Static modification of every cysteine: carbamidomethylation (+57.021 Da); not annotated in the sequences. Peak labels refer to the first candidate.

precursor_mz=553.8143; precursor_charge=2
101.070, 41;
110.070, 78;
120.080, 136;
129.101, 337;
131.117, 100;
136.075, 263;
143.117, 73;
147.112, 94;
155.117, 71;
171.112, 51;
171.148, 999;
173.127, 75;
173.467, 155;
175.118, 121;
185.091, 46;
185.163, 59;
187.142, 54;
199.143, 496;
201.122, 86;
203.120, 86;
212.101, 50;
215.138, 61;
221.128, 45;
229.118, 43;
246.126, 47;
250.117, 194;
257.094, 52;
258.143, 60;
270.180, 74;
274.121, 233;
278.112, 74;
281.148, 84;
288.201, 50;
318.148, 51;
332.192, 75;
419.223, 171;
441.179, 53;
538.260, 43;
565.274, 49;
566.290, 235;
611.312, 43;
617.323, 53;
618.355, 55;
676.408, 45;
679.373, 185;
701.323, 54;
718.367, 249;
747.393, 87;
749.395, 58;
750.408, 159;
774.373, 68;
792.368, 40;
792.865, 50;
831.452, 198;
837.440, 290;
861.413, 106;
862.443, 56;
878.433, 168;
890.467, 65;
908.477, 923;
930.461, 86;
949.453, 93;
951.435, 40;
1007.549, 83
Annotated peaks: 147.112 y1, 332.192 y3, 419.223 y4, 566.290 y5, 679.373 y6, 750.408 y7, 837.440 y8, 908.477 y9, 1007.549 y10, 199.143 b2, 270.180 b3, 129.101 y1-H2O, 258.143 y2-NH3, 890.467 y9-H2O, 171.148 a2, 143.117 internal-VA-CO, 171.112 internal-VA, 101.070 immonium Q, 120.080 immonium F
Putative peptide: VVASAIFSGQK
Match probability: 0.99
Other candidates: none
Modifications: none; Monoisotopic mass: 1105.6132 Da; Mass error: +0.8 ppm; Share of listed intensity explained: 54%; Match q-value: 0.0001; Measured neutral mass: 1105.614 Da; Residues the ladder does not order: G9-Q10

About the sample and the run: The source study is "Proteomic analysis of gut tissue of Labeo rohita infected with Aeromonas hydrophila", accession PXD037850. Taxonomy: Labeo rohita. Sample conditions: material: intestine tissue; treatment: vehicle (PBS injection); time: 48 hours post infection. Cleavage enzyme: trypsin. Spectra from Orbitrap Fusion, fragmentation method HCD.